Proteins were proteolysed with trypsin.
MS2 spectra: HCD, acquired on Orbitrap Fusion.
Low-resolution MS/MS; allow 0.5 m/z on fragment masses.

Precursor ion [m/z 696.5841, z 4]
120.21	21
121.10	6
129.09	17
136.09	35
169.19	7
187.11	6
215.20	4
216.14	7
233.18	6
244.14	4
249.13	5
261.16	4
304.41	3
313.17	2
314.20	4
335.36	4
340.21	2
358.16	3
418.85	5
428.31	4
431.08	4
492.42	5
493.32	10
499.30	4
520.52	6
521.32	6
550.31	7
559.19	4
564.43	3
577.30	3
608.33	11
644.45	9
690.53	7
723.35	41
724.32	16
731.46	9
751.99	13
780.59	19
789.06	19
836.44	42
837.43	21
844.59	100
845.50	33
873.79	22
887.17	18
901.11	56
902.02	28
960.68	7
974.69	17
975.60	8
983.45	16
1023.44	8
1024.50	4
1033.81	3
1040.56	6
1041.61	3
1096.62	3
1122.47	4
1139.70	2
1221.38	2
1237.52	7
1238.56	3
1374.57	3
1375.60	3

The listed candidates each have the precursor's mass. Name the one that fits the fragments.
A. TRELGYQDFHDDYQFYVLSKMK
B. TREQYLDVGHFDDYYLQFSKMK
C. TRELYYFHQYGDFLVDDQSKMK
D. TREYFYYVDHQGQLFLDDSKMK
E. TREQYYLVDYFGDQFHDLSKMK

(D)

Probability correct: 0.99
Matched peaks: 493.32 [y4]; 608.33 [y5]; 723.35 [y6]; 836.44 [y7]; 418.85 [y7 2+]; 983.45 [y8]; 492.42 [y8 2+]; 1096.62 [y9]; 550.31 [b4]; 1023.44 [b7]; 1122.47 [b8]; 1237.52 [b9]; 1374.57 [b10]; 751.99 [b11 2+]; 780.59 [b12 2+]; 844.59 [b13 2+]; 901.11 [b14 2+]; 974.69 [b15 2+]; 129.09 [y1-H2O]; 261.16 [y2-NH3]; 120.21 [Imm-F]; 136.09 [Imm-Y]; 724.32 [y6 M+1]; 837.43 [y7 M+1]; 1024.50 [b7 M+1]; 1238.56 [b9 M+1]; 1375.60 [b10 M+1]